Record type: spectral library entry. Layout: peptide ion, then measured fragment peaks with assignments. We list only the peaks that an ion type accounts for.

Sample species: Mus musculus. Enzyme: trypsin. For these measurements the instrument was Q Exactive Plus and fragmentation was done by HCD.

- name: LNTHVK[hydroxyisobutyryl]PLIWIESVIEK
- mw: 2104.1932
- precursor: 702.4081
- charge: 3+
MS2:
110.071	19 "Imm-H"
129.102	20 "y1-H2O"
130.066	11 "y2-NH3²⁺"
130.086	21 "y1-NH3"
147.113	18 "y1"
159.092	100 "Imm-W"
258.146	35 "y2-H2O"
276.156	20 "y2"
316.152	19 "internal ESV"
381.224	15 "b6-H2O²⁺"
389.243	31 "y3"
390.229	20 "b6²⁺"
438.754	19 "b7²⁺"
466.248	27 "b4"
537.317	16 "a5"
565.311	40 "b5"
575.335	30 "y5"
704.381	63 "y6"
779.445	82 "b6"
817.470	32 "y7"
818.476	32 "y7 isotope"
876.496	16 "b7"
989.582	40 "b8"
1003.550	33 "y8"
1004.556	38 "y8 isotope"
1102.673	29 "b9"
Est. probability: 90%

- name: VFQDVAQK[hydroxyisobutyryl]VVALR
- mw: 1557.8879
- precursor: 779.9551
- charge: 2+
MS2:
101.071	16 "Imm-Q"
120.081	44 "Imm-F"
175.119	20 "y1"
185.128	3 "internal AL"
200.103	2 "internal AQ"
215.103	3 "internal DV"
216.098	2 "internal QD-CO"
219.150	36 "a2"
244.094	23 "internal QD"
247.144	18 "b2"
276.135	14 "internal FQ"
286.139	3 "internal DVA"
288.202	9 "y2"
299.172	2 "internal VAQ"
343.162	8 "internal QDV"
359.241	24 "y3"
375.202	5 "b3"
391.162	19 "internal FQD"
413.278	2 "internal K[hydroxyisobutyryl]VV"
414.238	3 "internal AQK[hydroxyisobutyryl]"
441.288	2 "y4-NH3"
458.310	20 "y4"
462.238	4 "a4"
490.230	17 "b4"
513.303	4 "internal VAQK[hydroxyisobutyryl]"
557.377	20 "y5"
589.298	4 "b5"
647.880	7 "y11-H2O²⁺"
771.510	23 "y6"
882.544	6 "y7-NH3"
899.574	45 "y7"
970.608	100 "y8"
1069.678	30 "y9"
1166.679	2 "y10-H2O"
1184.703	51 "y10"
1294.751	3 "y11-H2O"
1295.733	10 "y11-NH3"
1312.761	28 "y11"
Est. probability: 90%

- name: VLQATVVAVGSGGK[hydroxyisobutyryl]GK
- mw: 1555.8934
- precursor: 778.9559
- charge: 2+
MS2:
101.071	30 "Imm-Q"
129.102	9 "y1-H2O"
130.087	4 "y1-NH3"
147.113	7 "y1"
172.108	9 "internal QA-CO"
185.166	35 "a2"
200.104	21 "internal QA"
201.123	6 "internal TV"
204.135	14 "y2"
213.160	24 "b2"
242.151	23 "internal LQ"
270.180	5 "internal VVA"
272.160	8 "internal GK[hydroxyisobutyryl]"
282.182	7 "internal TVV-H2O"
283.141	28 "internal QAT-H2O"
300.193	5 "internal TVV"
301.150	8 "internal QAT"
313.187	12 "internal LQA"
329.181	6 "internal GGK[hydroxyisobutyryl]"
341.219	35 "b3"
371.229	10 "internal ATVV"
400.219	5 "internal QATV"
412.258	11 "b4"
418.267	18 "y3"
475.289	20 "y4"
495.294	23 "b5-H2O"
513.307	6 "b5"
532.311	33 "y5"
594.365	15 "b6-H2O"
612.376	7 "b6"
619.344	26 "y6"
658.355	9 "y7-H2O"
676.365	100 "y7"
757.423	6 "y8-H2O"
775.435	51 "y8"
846.471	78 "y9"
927.531	5 "y10-H2O"
945.540	89 "y10"
1044.612	33 "y11"
1145.653	26 "y12"
1216.689	21 "y13"
1327.737	4 "y14-NH3"
Est. probability: 90%

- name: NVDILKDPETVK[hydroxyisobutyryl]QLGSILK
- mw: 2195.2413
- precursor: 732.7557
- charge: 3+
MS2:
101.071	2 "Imm-Q"
129.102	42 "y1-H2O"
130.086	12 "y1-NH3"
147.113	21 "y1"
173.129	7 "internal TV-CO"
183.115	3 "internal TV-H2O"
186.124	100 "a2"
187.145	19 "y3²⁺"
201.124	16 "internal TV"
214.119	36 "b2"
229.119	15 "internal DI"
240.134	8 "internal LGS-H2O"
242.186	11 "y2-H2O"
244.128	4 "internal KD"
258.146	7 "internal LGS"
260.198	21 "y2"
312.118	6 "b3-NH3"
329.147	33 "b3"
343.198	12 "internal K[hydroxyisobutyryl]Q"
357.213	6 "internal LKD"
373.282	5 "y3"
442.233	10 "b4"
460.314	6 "y4"
470.301	4 "internal DILK"
517.334	24 "y5"
555.311	4 "b5"
630.420	25 "y6"
740.474	5 "y7-H2O"
741.458	19 "y7-NH3"
758.483	20 "y7"
780.421	4 "b7-H2O"
798.436	16 "b7"
972.612	37 "y8"
1024.536	8 "b9"
1071.685	8 "y9"
1107.578	6 "b10-H2O"
1108.583	7 "b10-H2O isotope"
1172.732	8 "y10"
1224.651	8 "b11"
1398.832	21 "y12"
1513.851	6 "y13"
Est. probability: 90%

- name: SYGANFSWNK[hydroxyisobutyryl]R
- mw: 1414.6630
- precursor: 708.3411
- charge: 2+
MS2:
101.071	5 "internal GA-CO"
112.087	2 "Imm-R-NH3"
120.081	8 "Imm-F"
129.066	5 "internal GA"
136.076	21 "Imm-Y"
158.092	2 "y1-NH3"
159.092	4 "Imm-W"
175.119	18 "y1"
186.088	3 "internal AN"
207.114	2 "internal FS-CO"
217.098	2 "internal FS-H2O"
221.093	6 "internal YG"
223.108	100 "a2"
234.124	4 "internal NF-CO"
235.108	2 "internal FS"
243.109	8 "internal GAN"
246.126	2 "internal SW-CO"
251.103	25 "b2"
262.119	5 "internal NF"
274.118	3 "internal SW"
290.113	3 "b3-H2O"
292.130	2 "internal YGA"
308.125	40 "b3"
329.185	3 "internal NK[hydroxyisobutyryl]"
333.157	3 "internal ANF"
351.167	3 "a4"
372.226	5 "y2-NH3"
379.163	3 "b4"
389.254	8 "y2"
406.172	2 "internal YGAN"
476.180	5 "b5-NH3"
486.270	5 "y3-NH3"
503.295	18 "y3"
672.354	3 "y4-NH3"
689.375	34 "y4"
758.392	2 "y5-H2O"
776.407	72 "y5"
905.458	4 "y6-H2O"
923.478	39 "y6"
1020.494	7 "y7-NH3"
1037.522	43 "y7"
1091.521	2 "y8-NH3"
1108.555	14 "y8"
1147.565	2 "y9-H2O"
1148.553	8 "y9-NH3"
1165.577	54 "y9"
Est. probability: 90%